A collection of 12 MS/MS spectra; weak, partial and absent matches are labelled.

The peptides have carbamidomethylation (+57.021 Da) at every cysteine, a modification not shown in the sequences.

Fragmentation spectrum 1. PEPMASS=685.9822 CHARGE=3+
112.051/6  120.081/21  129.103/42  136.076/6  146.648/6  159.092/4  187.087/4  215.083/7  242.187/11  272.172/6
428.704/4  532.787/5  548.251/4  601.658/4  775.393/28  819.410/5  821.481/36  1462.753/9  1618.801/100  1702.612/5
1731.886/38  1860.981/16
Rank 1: KLS[Phospho]SS[Phospho]ISEQDFFVRPR (prob. 35%); else KLS[Phospho]S[Phospho]SISEQDFFVRPR (prob. 30%); else KLS[Phospho]SSIS[Phospho]EQDFFVRPR (prob. 25%)
Measured neutral mass: 2054.925 Da
Marked peaks (best match):
ion	m/z
y2	272.17
y6	821.48
y8²⁺	532.79
b2	242.19
y12-H3PO4	1462.75
y13-H3PO4²⁺	775.39
immonium F	120.08

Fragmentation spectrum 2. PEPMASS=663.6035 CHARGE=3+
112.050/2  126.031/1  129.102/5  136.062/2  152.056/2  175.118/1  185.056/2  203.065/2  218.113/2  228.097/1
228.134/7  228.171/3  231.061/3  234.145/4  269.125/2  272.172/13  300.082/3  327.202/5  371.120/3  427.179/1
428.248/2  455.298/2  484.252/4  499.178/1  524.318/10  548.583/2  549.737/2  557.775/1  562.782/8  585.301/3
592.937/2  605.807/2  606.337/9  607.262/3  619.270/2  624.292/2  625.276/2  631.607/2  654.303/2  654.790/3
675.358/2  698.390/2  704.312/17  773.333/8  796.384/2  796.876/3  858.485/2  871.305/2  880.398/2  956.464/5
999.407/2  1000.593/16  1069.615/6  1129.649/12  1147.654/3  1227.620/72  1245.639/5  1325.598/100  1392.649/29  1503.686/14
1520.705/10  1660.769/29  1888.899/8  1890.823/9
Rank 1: DDS[Phospho]AQGEEQLDKETESK (prob. 90%)
Chemical formula: C75H122N21O40P
Backbone bonds with an ion: 4 of 16
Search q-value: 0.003
Measured neutral mass: 1987.789 Da
Order taken from the database: S3-A4, G6-E15, S16-K17
Marked peaks:
ion	m/z
y2	234.15
y12	1392.65
y13	1520.71
b2	231.06
y1-H2O	129.10
y13-NH3	1503.69
y15-H3PO4	1660.77
b3-H3PO4	300.08
b4-H3PO4	371.12
b5-H3PO4	499.18
a2	203.07

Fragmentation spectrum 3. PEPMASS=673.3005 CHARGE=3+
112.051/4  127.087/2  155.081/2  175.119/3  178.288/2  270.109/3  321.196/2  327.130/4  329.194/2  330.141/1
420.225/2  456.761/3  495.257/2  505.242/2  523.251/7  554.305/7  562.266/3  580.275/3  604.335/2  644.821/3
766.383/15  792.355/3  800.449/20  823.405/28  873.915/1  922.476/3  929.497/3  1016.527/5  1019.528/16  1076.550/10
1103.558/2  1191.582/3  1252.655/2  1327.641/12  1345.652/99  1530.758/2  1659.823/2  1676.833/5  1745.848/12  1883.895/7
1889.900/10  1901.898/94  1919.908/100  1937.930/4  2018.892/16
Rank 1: S[Phospho]SSFNYPQDRDRNPVR (prob. 55%); else SSS[Phospho]FNYPQDRDRNPVR (prob. 15%); else SS[Phospho]SFNYPQDRDRNPVR (prob. 15%)
Measured neutral mass: 2016.880 Da
Marked peaks (best match):
ion	m/z
y1	175.12
y5²⁺	321.20
y7²⁺	456.76
y10	1252.66
y13	1676.83
y13-NH3	1659.82
y14-H2O	1745.85
y14-NH3²⁺	873.92

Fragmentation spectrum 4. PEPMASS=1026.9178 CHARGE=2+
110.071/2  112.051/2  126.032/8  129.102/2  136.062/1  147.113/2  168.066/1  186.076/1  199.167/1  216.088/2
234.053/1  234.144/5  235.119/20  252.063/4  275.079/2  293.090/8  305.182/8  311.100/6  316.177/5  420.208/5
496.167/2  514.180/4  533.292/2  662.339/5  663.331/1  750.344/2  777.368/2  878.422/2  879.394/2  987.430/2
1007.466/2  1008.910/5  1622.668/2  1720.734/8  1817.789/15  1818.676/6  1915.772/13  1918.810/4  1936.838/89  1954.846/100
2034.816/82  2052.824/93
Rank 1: HPVTEGEES[Phospho]ETDEIDASK (prob. 98%)
Chemical formula: C80H126N21O40P
Backbone bonds with an ion: 13 of 17
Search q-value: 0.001
Measured neutral mass: 2051.821 Da
Order taken from the database: V3-E7
Marked peaks:
ion	m/z
y1	147.11
y2	234.14
y3	305.18
y4	420.21
y5	533.29
y6	662.34
y7	777.37
y8	878.42
y9	1007.47
y17	1915.77
b2	235.12
b7	750.34
b8	879.39
y1-H2O	129.10
y16-H3PO4	1720.73
y17-H3PO4	1817.79
b3-H2O	316.18
precursor	2052.82
immonium H	110.07

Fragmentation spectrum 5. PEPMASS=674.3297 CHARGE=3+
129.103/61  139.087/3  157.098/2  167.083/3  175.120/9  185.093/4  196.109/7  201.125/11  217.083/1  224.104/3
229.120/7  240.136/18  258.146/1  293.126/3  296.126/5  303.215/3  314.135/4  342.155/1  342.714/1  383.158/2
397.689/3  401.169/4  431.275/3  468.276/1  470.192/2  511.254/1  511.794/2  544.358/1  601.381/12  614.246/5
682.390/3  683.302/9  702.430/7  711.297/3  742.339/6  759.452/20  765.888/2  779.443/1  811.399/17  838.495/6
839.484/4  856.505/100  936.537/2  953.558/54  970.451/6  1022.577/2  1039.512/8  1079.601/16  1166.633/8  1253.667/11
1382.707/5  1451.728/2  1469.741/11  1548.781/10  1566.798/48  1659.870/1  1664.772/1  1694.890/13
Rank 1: VEKPSESSGS[Phospho]PPGTGLQKR (prob. 99%)
Chemical formula: C81H138N25O33P
Backbone bonds with an ion: 11 of 18
Measured neutral mass: 2019.967 Da
Order taken from the database: V1-E2, P4-S10
Marked peaks:
ion	m/z
y1	175.12
y2	303.22
y3	431.28
y4	544.36
y5	601.38
y6	702.43
y7	759.45
y8	856.51
y9	953.56
y16	1664.77
b2	229.12
y6-H2O²⁺	342.71
y8-H2O	838.50
y8-NH3	839.48
y9-NH3	936.54
y9-H2O²⁺	468.28
y10-H3PO4	1022.58
y10-H3PO4²⁺	511.79
y11-H3PO4	1079.60
y12-H3PO4	1166.63
y13-H3PO4	1253.67
y14-H3PO4	1382.71
y15-H3PO4	1469.74
y16-H3PO4	1566.80
y17-H3PO4	1694.89
b10-H3PO4	970.45
a2	201.13
int(PS-CO)	157.10
int(PS-H2O)	167.08
int(PS)	185.09
int(SE)	217.08
int(EK-H2O)	240.14
int(EK)	258.15
int(PSE-H2O)	296.13
int(PSE)	314.14
int(PSES)	401.17

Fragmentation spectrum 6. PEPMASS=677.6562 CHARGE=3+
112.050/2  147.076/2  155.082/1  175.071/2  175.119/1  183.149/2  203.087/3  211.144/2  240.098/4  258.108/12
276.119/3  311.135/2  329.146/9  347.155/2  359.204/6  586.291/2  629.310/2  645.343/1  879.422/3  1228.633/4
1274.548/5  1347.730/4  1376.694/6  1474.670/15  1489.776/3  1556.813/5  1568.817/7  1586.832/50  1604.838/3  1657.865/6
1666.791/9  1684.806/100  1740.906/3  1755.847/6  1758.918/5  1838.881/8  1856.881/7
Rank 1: SSTAPLSLSYSARPSS[Phospho]PSR (prob. 65%); else SSTAPLSLSYSARPS[Phospho]SPSR (prob. 15%); else SSTAPLSLSYS[Phospho]ARPSSPSR (prob. 10%); else SSTAPLSLS[Phospho]YSARPSSPSR (prob. 10%)
Measured neutral mass: 2029.947 Da
Marked peaks (best match):
ion	m/z
y1	175.12
y3	359.20
y11	1274.55
y13	1474.67
y15	1684.81
y16	1755.85
y17	1856.88
b2	175.07
b3	276.12
b4	347.16
y13-H3PO4	1376.69
y14-H3PO4	1489.78
y15-H3PO4	1586.83
y15-H2O	1666.79
y16-H3PO4	1657.87
y17-H3PO4	1758.92
y17-H2O	1838.88
b3-H2O	258.11
b4-H2O	329.15
a2	147.08
int(PL-CO)	183.15
int(PL)	211.14

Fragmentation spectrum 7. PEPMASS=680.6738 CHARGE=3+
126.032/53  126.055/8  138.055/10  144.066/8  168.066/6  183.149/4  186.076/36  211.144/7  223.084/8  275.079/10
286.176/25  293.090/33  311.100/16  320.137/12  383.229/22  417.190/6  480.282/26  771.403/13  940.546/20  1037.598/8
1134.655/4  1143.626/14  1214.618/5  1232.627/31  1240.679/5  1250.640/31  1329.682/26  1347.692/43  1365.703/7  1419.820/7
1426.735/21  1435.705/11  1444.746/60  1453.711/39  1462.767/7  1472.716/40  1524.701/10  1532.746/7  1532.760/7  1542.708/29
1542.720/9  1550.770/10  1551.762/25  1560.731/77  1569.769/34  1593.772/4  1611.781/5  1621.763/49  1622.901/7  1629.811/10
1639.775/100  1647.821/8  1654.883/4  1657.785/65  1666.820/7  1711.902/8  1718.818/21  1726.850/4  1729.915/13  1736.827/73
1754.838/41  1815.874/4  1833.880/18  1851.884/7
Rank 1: none found
Measured neutral mass: 2039.000 Da

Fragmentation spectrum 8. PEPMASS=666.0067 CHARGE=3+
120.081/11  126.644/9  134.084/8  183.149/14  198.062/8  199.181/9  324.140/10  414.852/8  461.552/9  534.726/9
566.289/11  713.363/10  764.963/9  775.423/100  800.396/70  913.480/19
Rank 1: LIHRDS[Phospho]APILSFSGFGAK (prob. 90%)
Chemical formula: C88H139N24O27P
Backbone bonds with an ion: 4 of 17
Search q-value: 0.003
Measured neutral mass: 1994.998 Da
Order taken from the database: L1-I9, S13-K18
Marked peaks:
ion	m/z
y6	566.29
y7	713.36
y8	800.40
y9	913.48
b7-H3PO4	775.42
a2	199.18
immonium F	120.08

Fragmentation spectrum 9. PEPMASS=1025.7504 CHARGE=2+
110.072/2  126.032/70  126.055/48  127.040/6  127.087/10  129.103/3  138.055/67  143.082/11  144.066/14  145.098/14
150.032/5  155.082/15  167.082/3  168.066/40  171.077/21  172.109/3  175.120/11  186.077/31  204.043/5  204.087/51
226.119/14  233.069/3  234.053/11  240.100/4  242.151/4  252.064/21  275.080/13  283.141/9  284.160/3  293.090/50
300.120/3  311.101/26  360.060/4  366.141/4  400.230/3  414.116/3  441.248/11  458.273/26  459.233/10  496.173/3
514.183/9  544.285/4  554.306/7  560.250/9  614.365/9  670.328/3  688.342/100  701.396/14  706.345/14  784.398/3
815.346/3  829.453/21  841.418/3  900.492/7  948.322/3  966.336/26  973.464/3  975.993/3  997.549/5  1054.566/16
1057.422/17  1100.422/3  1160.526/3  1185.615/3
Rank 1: unknown
Measured neutral mass: 2049.486 Da

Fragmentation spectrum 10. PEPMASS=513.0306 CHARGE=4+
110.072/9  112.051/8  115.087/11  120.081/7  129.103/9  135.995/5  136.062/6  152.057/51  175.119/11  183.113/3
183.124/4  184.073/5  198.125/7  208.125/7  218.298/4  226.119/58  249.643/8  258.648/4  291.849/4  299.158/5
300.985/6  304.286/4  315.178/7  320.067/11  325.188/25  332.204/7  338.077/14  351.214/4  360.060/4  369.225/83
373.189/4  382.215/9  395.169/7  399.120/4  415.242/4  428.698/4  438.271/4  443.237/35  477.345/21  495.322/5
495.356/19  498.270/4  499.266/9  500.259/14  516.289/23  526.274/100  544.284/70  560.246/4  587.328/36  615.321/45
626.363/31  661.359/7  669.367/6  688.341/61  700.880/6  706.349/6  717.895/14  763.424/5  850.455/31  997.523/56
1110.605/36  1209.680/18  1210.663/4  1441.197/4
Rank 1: RASQTAPQVLFSHKEPPR (prob. 99%)
Chemical formula: C90H145N29O26
Backbone bonds with an ion: 14 of 17
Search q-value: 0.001
Measured neutral mass: 2048.093 Da
Order taken from the database: R1-S3
Marked peaks:
ion	m/z
y1	175.12
y3	369.23
y4	498.27
y5	626.36
y6	763.42
y6²⁺	382.22
y7	850.46
y8	997.52
y8²⁺	499.27
y9	1110.61
y10	1209.68
y11²⁺	669.37
y12²⁺	717.90
b3	315.18
b4	443.24
b5	544.28
b6	615.32
y3-H2O	351.21
b5-H2O	526.27
b6-H2O²⁺	299.16
a4	415.24
a5	516.29
a6	587.33
int(PQ-CO)	198.13
int(PQ)	226.12
int(PQV)	325.19
int(PQVL)	438.27
int(FSHK)	500.26
immonium H	110.07
immonium F	120.08

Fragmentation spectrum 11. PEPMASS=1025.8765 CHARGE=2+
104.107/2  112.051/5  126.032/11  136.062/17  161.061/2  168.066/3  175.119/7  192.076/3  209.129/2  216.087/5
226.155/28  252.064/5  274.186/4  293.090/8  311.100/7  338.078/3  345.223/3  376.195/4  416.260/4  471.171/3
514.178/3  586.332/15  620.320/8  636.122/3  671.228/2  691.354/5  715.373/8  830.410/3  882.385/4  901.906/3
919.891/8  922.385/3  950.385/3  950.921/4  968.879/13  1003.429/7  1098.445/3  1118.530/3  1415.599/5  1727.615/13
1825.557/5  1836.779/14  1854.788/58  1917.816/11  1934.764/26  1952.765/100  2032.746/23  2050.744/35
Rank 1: KPGVCS[Phospho]DDS[Phospho]DDEPLSNR (prob. 85%)
Chemical formula: C74H121N23O39P2S
Backbone bonds with an ion: 6 of 16
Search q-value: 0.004
Measured neutral mass: 2049.738 Da
Order taken from the database: K1-P2, G3-D10, P13-L14, S15-N16
Marked peaks:
ion	m/z
y1	175.12
y3	376.20
y5	586.33
y6	715.37
y7	830.41
b2	226.16
y15-H3PO4	1727.62
b2-NH3	209.13
precursor	2050.74

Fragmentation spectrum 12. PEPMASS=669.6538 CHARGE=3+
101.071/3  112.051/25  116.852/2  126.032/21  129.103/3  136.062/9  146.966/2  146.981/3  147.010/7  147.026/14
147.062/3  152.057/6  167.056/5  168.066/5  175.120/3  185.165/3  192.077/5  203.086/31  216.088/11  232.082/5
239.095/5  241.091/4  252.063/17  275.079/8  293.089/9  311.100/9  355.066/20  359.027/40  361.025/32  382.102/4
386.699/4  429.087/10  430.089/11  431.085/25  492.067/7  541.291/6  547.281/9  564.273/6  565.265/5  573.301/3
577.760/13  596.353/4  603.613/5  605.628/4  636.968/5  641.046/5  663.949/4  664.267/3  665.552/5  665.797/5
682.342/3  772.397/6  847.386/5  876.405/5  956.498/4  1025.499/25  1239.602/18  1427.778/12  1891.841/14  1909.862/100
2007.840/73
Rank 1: no reliable match
Measured neutral mass: 2005.940 Da

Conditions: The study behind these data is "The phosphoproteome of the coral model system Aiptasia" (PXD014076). The analysed material came from Exaiptasia diaphana. Urea lysis, FASP trypsin/Lys-C digestion, high pH reversed-phase fractionation, TiO2 phosphopeptide enrichment, nanoLC on C18 with Q Exactive HF (DDA) or Orbitrap Fusion Lumos (DIA). The digesting enzyme was trypsin. Peaks come from MaxQuant's processed lists, in which most multiply charged fragments are given as 1+.